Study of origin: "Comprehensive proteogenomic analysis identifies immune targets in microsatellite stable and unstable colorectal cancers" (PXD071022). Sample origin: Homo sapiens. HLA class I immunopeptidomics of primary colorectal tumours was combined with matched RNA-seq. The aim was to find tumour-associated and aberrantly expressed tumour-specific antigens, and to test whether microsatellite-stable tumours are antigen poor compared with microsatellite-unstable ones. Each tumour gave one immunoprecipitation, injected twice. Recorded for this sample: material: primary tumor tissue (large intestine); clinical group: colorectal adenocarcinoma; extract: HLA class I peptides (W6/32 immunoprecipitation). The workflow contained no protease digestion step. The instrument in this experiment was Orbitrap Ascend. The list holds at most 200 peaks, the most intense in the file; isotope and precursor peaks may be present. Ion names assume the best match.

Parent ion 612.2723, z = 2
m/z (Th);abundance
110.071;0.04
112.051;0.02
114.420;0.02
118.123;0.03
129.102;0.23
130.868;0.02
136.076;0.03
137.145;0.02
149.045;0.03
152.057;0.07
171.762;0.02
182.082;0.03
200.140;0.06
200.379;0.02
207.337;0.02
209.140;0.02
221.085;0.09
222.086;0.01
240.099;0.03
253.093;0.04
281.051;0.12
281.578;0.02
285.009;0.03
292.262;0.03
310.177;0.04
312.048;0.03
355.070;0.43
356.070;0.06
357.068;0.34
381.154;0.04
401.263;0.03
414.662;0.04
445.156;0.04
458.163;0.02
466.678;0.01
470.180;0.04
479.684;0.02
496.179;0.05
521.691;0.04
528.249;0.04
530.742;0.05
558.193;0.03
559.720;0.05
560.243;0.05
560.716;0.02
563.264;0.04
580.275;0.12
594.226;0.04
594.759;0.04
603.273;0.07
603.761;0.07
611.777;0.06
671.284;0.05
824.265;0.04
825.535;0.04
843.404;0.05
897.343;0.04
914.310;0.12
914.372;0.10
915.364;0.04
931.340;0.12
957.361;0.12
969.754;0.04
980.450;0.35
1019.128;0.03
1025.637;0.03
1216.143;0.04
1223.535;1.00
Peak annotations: 182.08 [y1], 310.18 [y2], 528.25 [y4], 843.40 [y7], 980.45 [y8], 381.15 [b3], 496.18 [b4], 914.37 [b8], 897.34 [b8-NH3], 580.28 [prec-CH4SO²⁺], 603.27 [prec-H2O²⁺], 603.76 [prec-NH3²⁺], 1223.54 [prec], 110.07 [Imm-H], 136.08 [Imm-Y]
Suggested sequence: NEHDLSM[Oxidation]AKY
Assignment confidence: 99%
Formula: C51H78N14O19S; Monoisotopic mass: 1222.5288 Da; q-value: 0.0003; Source protein: DCC-interacting protein 13-beta (APPL2, Q8NEU8); Taxon: Homo sapiens; Measured neutral mass: 1222.530 Da; Order not fixed by the main ion series: N1-E2, L5-S6, M7-A8